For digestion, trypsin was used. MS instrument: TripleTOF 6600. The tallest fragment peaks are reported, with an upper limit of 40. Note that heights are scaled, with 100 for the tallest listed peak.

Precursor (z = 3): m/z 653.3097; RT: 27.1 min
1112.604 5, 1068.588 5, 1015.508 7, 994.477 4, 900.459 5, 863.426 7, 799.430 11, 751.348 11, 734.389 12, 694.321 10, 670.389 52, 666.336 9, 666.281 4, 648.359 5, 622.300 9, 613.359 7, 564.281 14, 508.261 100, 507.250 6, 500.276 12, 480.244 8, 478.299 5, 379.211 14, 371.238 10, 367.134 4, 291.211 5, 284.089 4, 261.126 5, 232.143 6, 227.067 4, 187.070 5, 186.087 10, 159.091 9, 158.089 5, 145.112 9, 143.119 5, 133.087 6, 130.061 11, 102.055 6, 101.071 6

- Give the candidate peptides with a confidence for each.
  [iTRAQ4plex]-SFEWGQDTEGLEM[Oxidation]LR
Match probability: 99%

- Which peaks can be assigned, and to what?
  y4 (564.281), y6 (734.389), y7 (863.426), b1 (232.143), b2 (379.211), b3 (508.261), b4 (694.321), b5 (751.348), b7 (994.477), y1-17 (158.089), y3-64 (371.238), y6-64 (670.389), y7-64 (799.430), y9-64 (1015.508), a3 (480.244), a4 (666.336), internal GQ (186.087), internal EG (187.070), internal M[Oxidation]L (261.126), imm. Q (101.071), imm. E (102.055), imm. W (159.091), cleaved tag (145.112)

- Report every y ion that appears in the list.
  y4, y6 and y7.